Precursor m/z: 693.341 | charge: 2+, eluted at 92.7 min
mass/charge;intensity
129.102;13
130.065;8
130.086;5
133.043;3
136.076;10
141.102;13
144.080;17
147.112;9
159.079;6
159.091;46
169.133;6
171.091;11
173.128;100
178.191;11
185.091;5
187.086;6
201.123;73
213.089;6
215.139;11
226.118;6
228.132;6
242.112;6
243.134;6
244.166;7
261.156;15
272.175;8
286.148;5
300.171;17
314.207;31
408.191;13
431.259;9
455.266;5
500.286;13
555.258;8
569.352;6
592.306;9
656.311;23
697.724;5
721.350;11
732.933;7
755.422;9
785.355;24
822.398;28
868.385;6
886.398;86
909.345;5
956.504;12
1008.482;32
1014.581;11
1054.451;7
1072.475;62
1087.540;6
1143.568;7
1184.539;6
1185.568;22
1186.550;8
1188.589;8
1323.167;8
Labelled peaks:
mz,ion
147.112,y1 +K
261.156,y2 +N
408.191,y3 +M[+15.9949]
555.258,y4 +F
656.311,y5 +T
785.355,y6 +E
886.398,y7 +T
1072.475,y8 +W
1185.568,y9 +L
201.123,b2 +SL
314.207,b3 +L
500.286,b4 +W
129.102,y1-H2O
130.086,y1-NH3
592.306,y5-CH4SO
721.350,y6-CH4SO
822.398,y7-CH4SO
868.385,y7-H2O
1008.482,y8-CH4SO
173.128,a2
272.175,int. LW-CO
300.171,int. LW
159.091,W immonium
Top hit: SLLWTETFM[+15.9949]NK
Probability correct: 0.99
Mods: oxidation on M9
Chemical formula: C63H96N14O19S
Theoretical neutral mass: 1384.6697 Da
Intensity explained: 71%
Neutral mass: 1384.667 Da
Order not shown by the fragments: S1-L2

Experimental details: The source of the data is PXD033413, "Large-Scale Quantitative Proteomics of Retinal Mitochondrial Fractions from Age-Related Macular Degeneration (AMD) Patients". The sample was sourced from Homo sapiens. Sample conditions: material: retinal pigment epithelium, organelle-enriched fraction; clinical group: no AMD (Minnesota Grading System stage 1). Proteins were subjected to digestion with trypsin. Measurements were performed with Orbitrap Fusion Lumos as the instrument.